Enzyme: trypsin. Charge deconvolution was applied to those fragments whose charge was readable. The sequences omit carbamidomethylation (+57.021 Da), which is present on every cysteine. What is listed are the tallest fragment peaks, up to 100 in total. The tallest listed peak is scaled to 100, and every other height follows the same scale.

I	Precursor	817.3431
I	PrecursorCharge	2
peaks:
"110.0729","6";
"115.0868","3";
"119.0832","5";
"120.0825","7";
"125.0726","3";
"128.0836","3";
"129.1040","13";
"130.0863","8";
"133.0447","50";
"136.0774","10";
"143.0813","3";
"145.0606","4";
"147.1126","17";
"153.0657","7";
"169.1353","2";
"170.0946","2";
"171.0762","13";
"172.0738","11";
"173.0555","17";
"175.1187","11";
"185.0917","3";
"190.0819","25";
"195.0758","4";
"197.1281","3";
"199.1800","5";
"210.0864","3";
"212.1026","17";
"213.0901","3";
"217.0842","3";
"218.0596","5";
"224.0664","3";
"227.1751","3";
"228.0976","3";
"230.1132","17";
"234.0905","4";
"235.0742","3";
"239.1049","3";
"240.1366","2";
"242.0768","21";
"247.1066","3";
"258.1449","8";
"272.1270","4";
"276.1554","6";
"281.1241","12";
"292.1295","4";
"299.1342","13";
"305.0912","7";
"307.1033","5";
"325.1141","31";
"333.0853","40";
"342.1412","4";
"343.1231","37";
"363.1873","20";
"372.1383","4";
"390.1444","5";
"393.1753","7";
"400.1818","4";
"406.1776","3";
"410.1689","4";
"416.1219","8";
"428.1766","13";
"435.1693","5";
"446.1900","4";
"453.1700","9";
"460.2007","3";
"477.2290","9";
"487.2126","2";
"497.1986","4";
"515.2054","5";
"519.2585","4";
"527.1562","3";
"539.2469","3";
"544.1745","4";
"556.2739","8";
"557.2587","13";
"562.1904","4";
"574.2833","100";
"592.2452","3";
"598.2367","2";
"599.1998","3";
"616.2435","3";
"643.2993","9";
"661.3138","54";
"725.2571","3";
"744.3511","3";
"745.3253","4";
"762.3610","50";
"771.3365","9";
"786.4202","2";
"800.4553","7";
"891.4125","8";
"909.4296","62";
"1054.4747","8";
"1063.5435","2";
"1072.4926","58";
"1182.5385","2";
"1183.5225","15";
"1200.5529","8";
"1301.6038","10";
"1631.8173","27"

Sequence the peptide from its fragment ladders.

The precursor has m/z 817.3431 and charge 2+, which gives a neutral mass of 1632.672 Da.

For the y series, read from the C-terminus and start from water plus a proton (19.018):
y1 147.1126: +128.0948 = K
y2 276.1554: +129.0428 = E
y3 363.1873: +87.0319 = S
y4 477.2290: +114.0417 = N
y5 574.2833: +97.0543 = P
y6 661.3138: +87.0305 = S
y7 762.3610: +101.0472 = T
y8 909.4296: +147.0686 = F
y9 1072.4926: +163.0630 = Y
y10 1200.5529: +128.0603 = Q
y11 1301.6038: +101.0509 = T
Difference between MH+ and the last y ion: 332.08 = residues left unassigned

b series, read from the N-terminus, starting from a proton (1.007):
b2 173.0555: +172.0482 = possibly D + G
b3 333.0853: +160.0298 = C(+57.02)
b5 562.1904: +229.1051 = possibly Q + T
b6 725.2571: +163.0667 = Y

Result: [172.0482]CTQYFTSPNSEK, incomplete where a mass is shown.

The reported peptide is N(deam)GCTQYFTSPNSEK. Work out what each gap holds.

172.0482: N(deam)G, 172.048 by calculation
The whole peptide comes to 1632.673 Da, against 1632.672 measured.

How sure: 99%
Ion assignments:
ion	m/z
y1	147.1126
y2	276.1554
y3	363.1873
y4	477.2290
y5	574.2833
y6	661.3138
y7	762.3610
y8	909.4296
y9	1072.4926
y10	1200.5529
y11	1301.6038
b2	173.0555
b3	333.0853
b5	562.1904
b6	725.2571
y1-NH3	130.0863
y2-H2O	258.1449
y4-NH3	460.2007
y5-H2O	556.2739
y5-NH3	557.2587
y6-H2O	643.2993
y7-H2O	744.3511
y8-H2O	891.4125
y9-H2O	1054.4747
y10-H2O	1182.5385
y10-NH3	1183.5225
b4-H2O	416.1219
a2	145.0606
a3	305.0912
int SP	185.0917
int PN	212.1026
int GC	218.0596
int TQ	230.1132
int SPN-H2O	281.1241
int QY	292.1295
int SPN	299.1342
int CTQ	390.1444
int TQY	393.1753
int TSPN	400.1818
int PNSE	428.1766
immonium F	120.0825
immonium Y	136.0774